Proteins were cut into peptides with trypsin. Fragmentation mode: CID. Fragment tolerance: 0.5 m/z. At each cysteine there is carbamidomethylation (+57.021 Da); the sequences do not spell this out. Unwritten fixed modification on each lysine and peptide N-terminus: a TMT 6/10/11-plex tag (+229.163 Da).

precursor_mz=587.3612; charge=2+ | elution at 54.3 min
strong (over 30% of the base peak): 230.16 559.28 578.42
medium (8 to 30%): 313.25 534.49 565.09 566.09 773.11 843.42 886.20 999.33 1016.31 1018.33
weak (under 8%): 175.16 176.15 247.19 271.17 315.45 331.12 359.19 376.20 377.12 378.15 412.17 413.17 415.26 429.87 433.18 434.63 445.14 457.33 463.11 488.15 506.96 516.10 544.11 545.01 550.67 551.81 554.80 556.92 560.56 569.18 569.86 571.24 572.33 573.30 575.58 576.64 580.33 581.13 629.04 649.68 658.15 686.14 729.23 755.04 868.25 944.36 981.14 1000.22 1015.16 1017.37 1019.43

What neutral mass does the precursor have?
The expression (m/z − 1.00728) × 2 evaluates to 1172.708 Da.

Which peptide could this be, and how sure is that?
* TNALGSILR [confident, 99%]

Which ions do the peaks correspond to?
545.01 y5, 729.23 y7, 843.42 y8, 331.12 b1, 445.14 b2, 516.10 b3, 629.04 b4, 686.14 b5, 773.11 b6, 886.20 b7, 999.33 b8, 868.25 b7-H2O, 578.42 precursor-H2O^2, 1000.22 b8 iso1

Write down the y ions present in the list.
y5, y7 and y8.